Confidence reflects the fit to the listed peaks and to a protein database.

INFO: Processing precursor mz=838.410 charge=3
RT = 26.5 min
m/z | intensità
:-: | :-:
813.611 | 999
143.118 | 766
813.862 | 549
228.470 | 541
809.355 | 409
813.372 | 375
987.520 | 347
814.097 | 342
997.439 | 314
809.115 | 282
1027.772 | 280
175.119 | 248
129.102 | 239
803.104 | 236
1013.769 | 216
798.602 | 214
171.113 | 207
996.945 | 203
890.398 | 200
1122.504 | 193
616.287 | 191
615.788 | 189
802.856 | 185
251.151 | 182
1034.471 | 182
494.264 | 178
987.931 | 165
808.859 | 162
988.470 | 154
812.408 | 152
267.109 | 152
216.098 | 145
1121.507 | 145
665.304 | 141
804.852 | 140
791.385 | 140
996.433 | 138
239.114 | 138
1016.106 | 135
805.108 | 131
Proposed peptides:
1) SQPNHTPAGPPGPSSNPVSNGKETR | 90%
Mods: none; Matched intensity: 12%; Bond coverage: 5 of 24; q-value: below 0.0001; Organism: Homo sapiens
Peak identities: 175.12 y1; 216.10 b2; 494.26 y9²⁺; 665.30 b6; 812.41 y16²⁺; 987.52 y9

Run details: Sample origin: Homo sapiens. Recorded for this sample: strain: HEK-293T; material: nuclear extract; extract: mNeonGreen-Trap immunoprecipitation. Digest: trypsin. Mass spectrometer Orbitrap Exploris 480, fragmentation HCD.